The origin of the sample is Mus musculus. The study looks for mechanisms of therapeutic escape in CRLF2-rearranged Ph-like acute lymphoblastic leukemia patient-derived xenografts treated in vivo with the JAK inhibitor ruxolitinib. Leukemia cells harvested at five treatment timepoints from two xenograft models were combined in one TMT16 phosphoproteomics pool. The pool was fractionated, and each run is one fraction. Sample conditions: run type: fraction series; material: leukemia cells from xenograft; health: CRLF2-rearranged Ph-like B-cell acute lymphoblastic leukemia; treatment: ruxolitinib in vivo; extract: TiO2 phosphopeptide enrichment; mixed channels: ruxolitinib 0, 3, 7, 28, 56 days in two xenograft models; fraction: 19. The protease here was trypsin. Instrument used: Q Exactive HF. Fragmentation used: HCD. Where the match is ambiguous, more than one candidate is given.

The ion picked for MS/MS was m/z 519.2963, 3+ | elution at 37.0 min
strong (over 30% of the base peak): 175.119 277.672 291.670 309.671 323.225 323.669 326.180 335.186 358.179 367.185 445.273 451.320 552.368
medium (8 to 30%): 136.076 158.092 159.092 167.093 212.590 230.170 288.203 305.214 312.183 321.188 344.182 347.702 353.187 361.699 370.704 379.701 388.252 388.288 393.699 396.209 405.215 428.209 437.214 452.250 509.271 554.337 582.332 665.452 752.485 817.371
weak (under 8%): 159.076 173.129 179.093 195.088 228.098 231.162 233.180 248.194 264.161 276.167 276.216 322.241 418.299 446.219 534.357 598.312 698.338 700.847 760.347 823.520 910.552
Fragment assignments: 305.214: whole tag; 323.669: b3^2; 358.179: b4-H2O^2; 367.185: b4^2; 393.699: b5-H2O^2; 437.214: b6-H2O^2; 445.273: b2-CH4SO; 446.219: b6^2; 451.320: y1; 452.250: b1; 509.271: b2; 534.357: y2-H2O; 552.368: y2; 582.332: b3-CH4SO; 665.452: y3; 752.485: y4; 823.520: y5; 910.552: y6
Best candidate: (tmtpro)-M(ox)GHSASLTK(tmtpro) 99%
Mods: a TMTpro tag on the N-terminus, oxidation on M1 and a TMTpro tag on K9
Elemental formula: C54[13C]14H116N14[15N]4O20S
Calculated monoisotopic mass: 1554.8685 Da
Precursor mass error: -0.9 ppm
Share of listed intensity explained: 36%
Bonds covered: 8 of 8
Protein match: WD repeat domain 36 (Wdr36, Q3TAQ9)
Protein positions: 323-331
Order not shown by the fragments: none